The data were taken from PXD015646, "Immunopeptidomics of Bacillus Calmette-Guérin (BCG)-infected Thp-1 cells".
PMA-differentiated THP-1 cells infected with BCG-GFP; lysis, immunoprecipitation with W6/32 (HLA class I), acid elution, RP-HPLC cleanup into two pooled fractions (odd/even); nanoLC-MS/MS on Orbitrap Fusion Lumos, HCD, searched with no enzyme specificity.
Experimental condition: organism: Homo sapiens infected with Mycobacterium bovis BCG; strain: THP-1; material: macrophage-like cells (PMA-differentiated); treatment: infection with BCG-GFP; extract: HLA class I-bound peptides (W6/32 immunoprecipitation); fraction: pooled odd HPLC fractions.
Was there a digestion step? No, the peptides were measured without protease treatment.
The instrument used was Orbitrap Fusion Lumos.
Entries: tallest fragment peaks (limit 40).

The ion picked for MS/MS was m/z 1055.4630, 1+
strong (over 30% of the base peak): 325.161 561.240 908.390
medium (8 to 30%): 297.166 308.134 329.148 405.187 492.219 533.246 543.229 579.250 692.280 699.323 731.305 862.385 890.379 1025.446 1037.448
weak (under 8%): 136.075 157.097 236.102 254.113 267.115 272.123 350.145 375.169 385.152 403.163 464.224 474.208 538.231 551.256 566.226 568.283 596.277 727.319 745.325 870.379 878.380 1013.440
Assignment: [Gln->pyro-Glu]-QGRPSSMYF - high
Bond coverage: 4 of 8
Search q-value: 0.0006
From protein: Regulator of nonsense transcripts 1 (UPF1, Q92900)
Precursor neutral mass: 1054.456 Da
Labelled peaks: 136.075 = imm Y, 254.113 = int PSS-H2O, 272.123 = int PSS, 297.166 = a3, 325.161 = b3, 329.148 = y2, 403.163 = int PSSM, 405.187 = b4-NH3, 492.219 = b5-NH3, 566.226 = int PSSMY, 568.283 = a6, 579.250 = b6-NH3, 596.277 = b6, 699.323 = a7, 727.319 = b7, 731.305 = y6, 862.385 = a8, 870.379 = y7-NH3, 890.379 = b8, 1037.448 = parent-H2O